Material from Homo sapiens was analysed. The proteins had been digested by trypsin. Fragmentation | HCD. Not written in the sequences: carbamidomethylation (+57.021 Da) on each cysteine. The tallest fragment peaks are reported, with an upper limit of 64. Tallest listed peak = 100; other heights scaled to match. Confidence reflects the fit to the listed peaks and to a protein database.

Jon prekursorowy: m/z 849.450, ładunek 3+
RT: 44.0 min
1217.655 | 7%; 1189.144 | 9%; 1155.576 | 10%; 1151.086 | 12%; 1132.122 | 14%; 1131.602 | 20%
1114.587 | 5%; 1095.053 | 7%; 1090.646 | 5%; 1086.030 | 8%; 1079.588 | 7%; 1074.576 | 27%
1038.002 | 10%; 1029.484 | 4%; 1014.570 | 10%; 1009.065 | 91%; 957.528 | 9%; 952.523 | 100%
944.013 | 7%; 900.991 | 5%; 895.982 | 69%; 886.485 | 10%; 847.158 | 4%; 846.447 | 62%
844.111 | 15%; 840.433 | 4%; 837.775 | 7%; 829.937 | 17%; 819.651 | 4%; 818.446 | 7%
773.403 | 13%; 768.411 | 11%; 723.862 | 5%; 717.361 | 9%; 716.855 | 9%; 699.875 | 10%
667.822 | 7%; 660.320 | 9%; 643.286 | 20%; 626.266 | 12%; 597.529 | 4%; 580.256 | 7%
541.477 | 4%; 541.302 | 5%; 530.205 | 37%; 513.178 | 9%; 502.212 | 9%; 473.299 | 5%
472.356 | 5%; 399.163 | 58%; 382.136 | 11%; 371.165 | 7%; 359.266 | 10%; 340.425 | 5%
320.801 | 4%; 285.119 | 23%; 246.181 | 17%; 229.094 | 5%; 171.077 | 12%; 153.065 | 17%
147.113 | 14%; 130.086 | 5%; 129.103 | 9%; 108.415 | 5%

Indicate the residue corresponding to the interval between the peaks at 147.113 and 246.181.
The spacing comes out at 99.068. That corresponds to valine (V), residue mass 99.068.

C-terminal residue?
K, lysine.

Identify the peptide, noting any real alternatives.
(+42.01)-AGNNMLLVGVHGPRTPCEEILVK (probable, 90%)

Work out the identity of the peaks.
{"147.113": "y1", "246.181": "y2", "359.266": "y3", "472.356": "y4", "699.875": "y12++", "768.411": "y13++", "846.447": "y15++", "895.982": "y16++", "952.523": "y17++", "1009.065": "y18++", "1074.576": "y19++", "1131.602": "y20++", "171.077": "b2", "285.119": "b3", "399.163": "b4", "530.205": "b5", "643.286": "b6", "1038.002": "b19++", "1151.086": "b21++", "129.103": "y1-H2O", "130.086": "y1-NH3", "944.013": "y17-NH3++", "153.065": "b2-H2O", "382.136": "b4-NH3", "513.178": "b5-NH3", "626.266": "b6-NH3", "1029.484": "b19-NH3++", "1086.030": "b20-NH3++", "371.165": "a4", "502.212": "a5", "229.094": "NN internal"}

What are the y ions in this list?
y1, y2, y3, y4, y12, y13, y15, y16, y17, y18, y19 and y20.